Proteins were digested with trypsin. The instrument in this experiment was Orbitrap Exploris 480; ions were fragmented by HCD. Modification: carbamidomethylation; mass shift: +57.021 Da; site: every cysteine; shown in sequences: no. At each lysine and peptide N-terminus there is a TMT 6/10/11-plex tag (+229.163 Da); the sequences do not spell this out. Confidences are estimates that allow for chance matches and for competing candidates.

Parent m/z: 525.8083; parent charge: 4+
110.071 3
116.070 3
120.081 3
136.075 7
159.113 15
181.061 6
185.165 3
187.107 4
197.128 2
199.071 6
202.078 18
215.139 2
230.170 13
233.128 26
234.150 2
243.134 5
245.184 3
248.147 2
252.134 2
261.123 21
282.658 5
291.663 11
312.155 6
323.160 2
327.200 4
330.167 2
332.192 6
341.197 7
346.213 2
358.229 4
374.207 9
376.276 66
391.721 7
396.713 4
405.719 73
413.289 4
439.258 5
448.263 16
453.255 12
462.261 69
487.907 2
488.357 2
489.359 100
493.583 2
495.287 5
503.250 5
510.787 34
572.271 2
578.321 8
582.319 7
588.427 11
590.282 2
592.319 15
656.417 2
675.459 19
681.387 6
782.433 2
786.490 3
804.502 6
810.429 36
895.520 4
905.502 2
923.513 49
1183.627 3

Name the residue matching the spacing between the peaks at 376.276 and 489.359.
The gap amounts to 113.083; the matching residue is leucine or isoleucine (L/I) at residue mass 113.084.

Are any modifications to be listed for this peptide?
No reportable modification.

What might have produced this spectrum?
QHSVEIPYLESVLK
Assignment confidence: 99%

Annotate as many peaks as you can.
| m/z | ion |
|---|---|
| 110.071 | imm(H) |
| 136.075 | imm(Y) |
| 159.113 | int SV-CO |
| 187.107 | int SV |
| 215.139 | int EI-CO |
| 230.170 | whole tag |
| 233.128 | int PY-CO |
| 243.134 | int EI |
| 245.184 | y2 2+ |
| 248.147 | b2 2+ |
| 261.123 | int PY |
| 282.658 | b3-H2O 2+ |
| 291.663 | b3 2+ |
| 312.155 | int LES-H2O |
| 330.167 | int LES |
| 332.192 | b4-H2O 2+ |
| 341.197 | b4 2+ |
| 358.229 | b1 |
| 374.207 | int IPY |
| 376.276 | y1 |
| 396.713 | b5-H2O 2+ |
| 405.719 | b5 2+ |
| 439.258 | int VEIP |
| 453.255 | b6-H2O 2+ |
| 462.261 | b6 2+ |
| 489.359 | y2 |
| 495.287 | b2 |
| 503.250 | int EIPY |
| 510.787 | b7 2+ |
| 582.319 | b3 |
| 588.427 | y3 |
| 590.282 | int PYLES |
| 592.319 | b8 2+ |
| 675.459 | y4 |
| 681.387 | b4 |
| 782.433 | a5 |
| 786.490 | y5-H2O |
| 804.502 | y5 |
| 810.429 | b5 |
| 895.520 | a6 |
| 905.502 | b6-H2O |
| 923.513 | b6 |
| 1183.627 | b8 |

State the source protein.
Coproporphyrinogen-III oxidase (hemN, A0AAD0YP99, Chryseobacterium indologenes), residues 76 to 89; number of other genes with the same peptide: 1.

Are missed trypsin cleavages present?
The peptide contains none.

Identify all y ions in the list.
y1, y2, y3, y4 and y5.

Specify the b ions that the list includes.
b1, b2, b3, b4, b5, b6, b7 and b8.